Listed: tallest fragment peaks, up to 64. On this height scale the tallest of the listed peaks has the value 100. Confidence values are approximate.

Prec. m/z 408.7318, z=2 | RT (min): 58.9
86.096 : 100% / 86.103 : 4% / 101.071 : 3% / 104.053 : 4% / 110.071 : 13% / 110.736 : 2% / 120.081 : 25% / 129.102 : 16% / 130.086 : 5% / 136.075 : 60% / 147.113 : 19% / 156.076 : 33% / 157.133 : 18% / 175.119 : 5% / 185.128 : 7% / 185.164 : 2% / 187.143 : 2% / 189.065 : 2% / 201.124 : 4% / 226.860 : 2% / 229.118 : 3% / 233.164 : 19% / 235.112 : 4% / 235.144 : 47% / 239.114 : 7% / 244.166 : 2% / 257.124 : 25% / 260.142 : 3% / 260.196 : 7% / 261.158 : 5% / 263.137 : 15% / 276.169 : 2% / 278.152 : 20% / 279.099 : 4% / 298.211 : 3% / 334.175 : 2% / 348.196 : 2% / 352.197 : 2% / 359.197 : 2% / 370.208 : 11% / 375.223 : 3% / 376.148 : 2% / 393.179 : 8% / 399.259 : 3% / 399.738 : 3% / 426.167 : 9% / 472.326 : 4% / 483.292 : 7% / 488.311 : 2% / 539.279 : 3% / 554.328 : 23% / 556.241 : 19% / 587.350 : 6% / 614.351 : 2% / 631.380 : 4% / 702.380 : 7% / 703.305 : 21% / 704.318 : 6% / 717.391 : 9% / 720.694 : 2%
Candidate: VYAILTH
Confidence: 0.99
Molecular formula: C39H61N9O10 | Theoretical neutral mass: 815.4541 Da | Explained intensity: 59% | Backbone bonds with an ion: 6 of 6 | Neutral mass: 815.449 Da | Specificity: one end was not made by the enzyme | Residues the ladder does not order: none
Assignments:
- imm L/I, 86.10
- imm H, 110.07
- imm Y, 136.08
- y1, 156.08
- internal AI-CO, 157.13
- internal AI, 185.13
- a2, 235.14
- y2-H2O, 239.11
- y2, 257.12
- b2, 263.14
- internal AIL, 298.21
- b3, 334.18
- y3-H2O, 352.20
- y6++, 359.20
- y3, 370.21
- internal AILT, 399.26
- y4, 483.29
- y5, 554.33
- y6, 717.39

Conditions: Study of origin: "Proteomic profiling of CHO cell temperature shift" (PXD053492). The sample under study is from Cricetulus griseus. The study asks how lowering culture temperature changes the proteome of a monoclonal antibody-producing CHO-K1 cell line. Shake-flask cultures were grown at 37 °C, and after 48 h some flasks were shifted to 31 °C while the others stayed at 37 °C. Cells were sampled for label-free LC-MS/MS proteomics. Sample conditions: strain: CHO-K1 (monoclonal antibody producing); material: cells; medium: SFM-II; treatment: temperature shift to 31 °C. The proteins had been digested by trypsin. Tandem mass spectra were obtained on Orbitrap Eclipse by means of HCD fragmentation.